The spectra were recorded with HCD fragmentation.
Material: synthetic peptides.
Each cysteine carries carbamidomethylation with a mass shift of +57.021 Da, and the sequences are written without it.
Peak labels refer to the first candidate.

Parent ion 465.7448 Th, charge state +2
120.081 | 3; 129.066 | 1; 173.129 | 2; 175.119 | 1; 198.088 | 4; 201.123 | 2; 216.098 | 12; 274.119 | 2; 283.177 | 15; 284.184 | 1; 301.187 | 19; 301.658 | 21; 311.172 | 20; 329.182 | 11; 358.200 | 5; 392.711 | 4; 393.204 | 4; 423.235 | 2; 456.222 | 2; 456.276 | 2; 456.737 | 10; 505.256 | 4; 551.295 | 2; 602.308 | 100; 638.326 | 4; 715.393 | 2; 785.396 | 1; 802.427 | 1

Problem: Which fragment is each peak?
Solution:
129.07 b2
173.13 internal-SL-28
175.12 y1
198.09 b3-18
201.12 internal-SL
216.10 b3
301.19 a4
301.66 y5^2+
311.17 b4-18
329.18 b4
358.20 y6^2+
392.71 y7-18^2+
393.20 y7-17^2+
456.74 prec-18^2+
505.26 y4
602.31 y5
715.39 y6
785.40 y7-17
802.43 y7

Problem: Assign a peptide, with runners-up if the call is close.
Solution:
1) AGSLPGCLR: 99%